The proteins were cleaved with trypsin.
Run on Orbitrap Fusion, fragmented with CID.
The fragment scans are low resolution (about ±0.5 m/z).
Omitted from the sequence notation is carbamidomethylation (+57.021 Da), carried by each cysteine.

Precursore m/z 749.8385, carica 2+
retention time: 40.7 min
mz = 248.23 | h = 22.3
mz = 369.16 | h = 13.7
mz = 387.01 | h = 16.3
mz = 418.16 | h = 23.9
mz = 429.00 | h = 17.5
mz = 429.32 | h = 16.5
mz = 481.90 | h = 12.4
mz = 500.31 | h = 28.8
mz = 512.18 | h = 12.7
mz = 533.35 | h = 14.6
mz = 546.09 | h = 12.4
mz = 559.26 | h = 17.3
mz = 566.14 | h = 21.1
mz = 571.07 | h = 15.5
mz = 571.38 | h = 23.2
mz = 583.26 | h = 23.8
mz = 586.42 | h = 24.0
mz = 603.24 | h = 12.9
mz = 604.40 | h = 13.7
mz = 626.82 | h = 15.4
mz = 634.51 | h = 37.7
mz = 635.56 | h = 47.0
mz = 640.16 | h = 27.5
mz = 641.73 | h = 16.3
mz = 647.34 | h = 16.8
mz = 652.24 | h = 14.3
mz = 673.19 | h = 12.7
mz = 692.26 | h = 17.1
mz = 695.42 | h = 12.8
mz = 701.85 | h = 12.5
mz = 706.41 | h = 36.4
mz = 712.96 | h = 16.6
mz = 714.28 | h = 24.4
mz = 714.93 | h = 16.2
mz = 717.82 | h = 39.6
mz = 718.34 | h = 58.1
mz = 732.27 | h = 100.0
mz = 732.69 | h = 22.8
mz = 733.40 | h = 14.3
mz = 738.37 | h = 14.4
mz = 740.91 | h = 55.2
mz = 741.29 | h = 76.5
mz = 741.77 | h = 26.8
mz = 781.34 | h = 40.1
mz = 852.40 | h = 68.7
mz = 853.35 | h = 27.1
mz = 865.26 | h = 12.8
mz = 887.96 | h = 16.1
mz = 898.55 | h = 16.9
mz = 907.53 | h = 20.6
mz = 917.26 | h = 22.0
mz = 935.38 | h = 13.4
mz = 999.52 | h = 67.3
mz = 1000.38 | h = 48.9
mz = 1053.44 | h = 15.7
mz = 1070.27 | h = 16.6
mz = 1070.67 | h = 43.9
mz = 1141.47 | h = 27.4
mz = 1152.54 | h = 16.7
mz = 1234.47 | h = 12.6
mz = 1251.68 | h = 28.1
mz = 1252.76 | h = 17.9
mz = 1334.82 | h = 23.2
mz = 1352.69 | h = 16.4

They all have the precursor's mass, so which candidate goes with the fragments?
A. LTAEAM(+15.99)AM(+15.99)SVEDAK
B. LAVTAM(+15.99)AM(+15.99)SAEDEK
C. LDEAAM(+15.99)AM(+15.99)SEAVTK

Candidate C, LDEAAM(+15.99)AM(+15.99)SEAVTK. Matching the b and y ions to the spectrum gives 1 for A, 2 for B and 18 for C.

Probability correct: 0.99
Labelled peaks:
741.29,prec-H2O++
852.40,y8+
999.52,y9+
718.34,b7+
1000.38,y9+ 13C
1070.67,y10+
781.34,y7+
634.51,y6+
500.31,b5+
1251.68,b12+
1141.47,y11+
853.35,y8+ 13C
418.16,y4+
571.38,y11++
248.23,y2+
1252.76,b12+ 13C
429.00,b4+
647.34,b6+
1152.54,b11+
1352.69,b13+
1053.44,y10-NH3+ or a10+
865.26,b8+